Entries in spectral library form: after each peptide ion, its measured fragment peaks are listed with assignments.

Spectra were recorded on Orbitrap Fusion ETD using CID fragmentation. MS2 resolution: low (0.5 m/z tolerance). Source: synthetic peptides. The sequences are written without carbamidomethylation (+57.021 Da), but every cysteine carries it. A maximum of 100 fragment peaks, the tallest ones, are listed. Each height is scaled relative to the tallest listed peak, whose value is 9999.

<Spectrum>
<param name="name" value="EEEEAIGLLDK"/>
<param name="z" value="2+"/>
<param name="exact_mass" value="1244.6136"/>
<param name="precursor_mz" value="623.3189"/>
<Mz>241.1 259.2 262.1 330.2 370.2 375.2 413.2 458.3 471.3 476.2 481.2 482.3 488.3 490.3 494.3 499.2 500.3 502.4 508.4 509.4 510.3 512.3 516.6 517.3 522.5 523.2 524.2 529.6 530.8 531.8 534.2 536.2 537.6 538.5 545.3 546.3 552.3 557.4 558.5 559.3 566.5 567.4 570.2 571.2 573.4 577.4 579.4 580.6 584.4 585.5 586.5 587.4 588.4 591.4 592.5 593.3 595.1 596.1 600.5 601.4 602.3 603.4 604.3 605.2 606.1 607.3 609.2 611.1 614.1 615.0 616.1 655.4 658.4 659.4 660.4 661.4 683.3 684.3 701.3 729.5 730.6 740.3 747.5 749.5 758.3 769.5 804.4 853.4 858.5 862.5 871.4 903.5 915.5 962.5 963.5 966.6 984.6 987.5 1016.6 1099.5</Mz>
<i>602 472 471 646 443 1741 270 273 569 299 271 316 475 277 632 871 428 290 336 562 1828 274 303 270 307 356 404 375 389 711 279 309 390 729 9999 1159 380 411 355 279 665 391 4318 653 676 283 462 517 409 307 370 405 397 377 412 371 1621 294 748 900 359 399 289 2676 861 309 659 573 5414 1725 274 339 2180 353 371 316 2898 456 602 1620 309 1097 356 338 299 309 470 1052 817 669 579 289 329 278 390 438 410 840 360 353</i>
<ion>"b2-H2O" "b2" "y2" "" "b3-H2O" "y3" "" "" "y4-NH3" "" "" "" "y4" "" "" "b4-H2O" "" "" "" "" "" "" "" "" "" "" "" "" "" "" "" "" "" "" "y5" "y5 M+1" "" "" "" "" "" "" "b5-H2O" "b5-H2O M+1" "" "" "" "" "" "" "" "" "" "" "" "" "" "" "" "" "" "" "" "" "" "" "" "" "precursor-H2O++" "" "" "" "y6" "y6 M+1" "" "" "b6-H2O" "b6-H2O M+1" "b6" "y7" "y7 M+1" "b7-H2O" "" "" "b7" "" "" "b8-H2O" "y8" "" "b8" "" "" "" "" "" "" "y9" "" ""</ion>
</Spectrum>
Assignment confidence: almost certain, 99%

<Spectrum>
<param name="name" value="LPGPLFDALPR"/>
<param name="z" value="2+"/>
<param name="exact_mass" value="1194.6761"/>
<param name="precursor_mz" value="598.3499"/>
<Mz>183.2 211.1 268.1 272.2 286.1 313.2 337.2 339.2 354.2 357.2 365.3 368.2 371.3 385.3 387.3 396.2 397.2 398.2 399.2 414.2 422.2 424.2 425.3 426.3 427.3 428.3 439.2 442.3 450.2 452.2 456.3 457.3 464.9 466.3 467.2 468.2 469.3 470.3 476.6 477.5 480.3 481.3 482.2 483.3 484.4 485.3 487.3 493.4 497.5 499.2 506.1 509.3 510.3 511.4 512.3 513.4 523.2 527.2 534.3 535.4 541.4 542.0 545.9 547.0 552.3 553.3 554.6 555.5 563.3 567.0 567.8 569.6 570.3 571.3 572.4 575.5 576.4 577.4 579.5 580.3 581.3 582.4 583.3 584.3 585.7 586.7 589.4 625.3 627.3 718.4 719.4 740.4 741.3 758.5 811.5 831.5 924.6 928.5 985.5 986.6</Mz>
<i>276 325 355 622 854 1093 257 549 311 626 354 250 823 421 318 886 663 395 1006 1562 623 257 393 1141 420 989 636 773 2015 737 2364 437 1684 280 4721 497 264 2788 249 249 290 968 778 601 388 1258 533 947 449 425 515 690 3305 304 401 377 439 373 337 1106 446 9999 340 1377 924 874 605 431 1449 350 268 561 3081 1525 341 511 619 264 479 7465 9130 637 415 415 288 441 5361 298 376 2023 353 1416 328 253 280 618 352 908 2580 579</i>
<ion>"a2" "b2" "b3" "y2" "y5++" "" "a4" "" "" "" "b4" "" "" "y3" "" "" "" "" "" "" "" "" "" "" "" "" "" "" "" "" "y4" "y4 M+1" "y8++" "" "" "" "" "" "" "" "" "" "" "" "" "" "" "y9++" "" "" "" "" "" "" "" "" "" "" "" "" "" "y10++" "" "" "" "" "" "" "" "" "" "" "" "y5" "y5 M+1" "" "" "" "" "" "" "" "" "" "" "" "precursor-H2O++" "b6" "" "y6" "y6 M+1" "b7" "b7 M+1" "" "b8" "y7" "b9" "y8" "y9" "y9 M+1"</ion>
</Spectrum>
Assignment confidence: almost certain, 99%